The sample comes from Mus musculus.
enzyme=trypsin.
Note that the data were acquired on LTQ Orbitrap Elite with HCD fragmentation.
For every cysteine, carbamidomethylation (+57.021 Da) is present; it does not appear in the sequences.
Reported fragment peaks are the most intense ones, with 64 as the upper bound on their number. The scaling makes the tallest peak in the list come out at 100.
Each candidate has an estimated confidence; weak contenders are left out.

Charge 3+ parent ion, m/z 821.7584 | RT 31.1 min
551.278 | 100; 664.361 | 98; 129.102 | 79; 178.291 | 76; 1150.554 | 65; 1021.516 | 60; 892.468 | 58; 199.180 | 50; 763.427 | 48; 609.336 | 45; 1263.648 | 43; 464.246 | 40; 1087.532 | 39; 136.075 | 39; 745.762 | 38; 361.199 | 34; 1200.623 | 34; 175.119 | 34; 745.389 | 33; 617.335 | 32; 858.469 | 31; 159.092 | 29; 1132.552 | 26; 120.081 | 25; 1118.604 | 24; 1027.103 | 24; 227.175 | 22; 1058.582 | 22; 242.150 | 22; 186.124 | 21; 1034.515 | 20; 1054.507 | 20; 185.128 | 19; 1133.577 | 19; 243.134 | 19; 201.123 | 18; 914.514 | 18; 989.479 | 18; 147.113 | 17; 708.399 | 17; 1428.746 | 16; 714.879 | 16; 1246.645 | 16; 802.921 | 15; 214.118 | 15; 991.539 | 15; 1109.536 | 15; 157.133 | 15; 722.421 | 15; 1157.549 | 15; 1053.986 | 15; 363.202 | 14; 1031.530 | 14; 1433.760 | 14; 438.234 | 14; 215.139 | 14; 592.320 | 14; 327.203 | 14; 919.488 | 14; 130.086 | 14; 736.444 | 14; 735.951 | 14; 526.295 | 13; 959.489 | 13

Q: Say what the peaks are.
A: 175.119: y1, 363.202: y3, 464.246: y4, 551.278: y5, 664.361: y6, 763.427: y7, 892.468: y8, 1021.516: y9, 1150.554: y10, 1263.648: y11, 1433.760: y13, 186.124: b2, 959.489: b10, 1087.532: b12, 1200.623: b13, 438.234: y8-17(2+), 1132.552: y10-18, 242.150: int LAG

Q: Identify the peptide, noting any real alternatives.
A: GKNSEATSALAGLLEEEVLSTTSR - confident

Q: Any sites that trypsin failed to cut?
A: The number of missed sites is 1: after K2.

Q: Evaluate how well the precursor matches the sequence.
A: m/z calculated: 821.7573. Resulting error: +1.4 ppm.

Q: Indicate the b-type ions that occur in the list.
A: b2, b10, b12 and b13.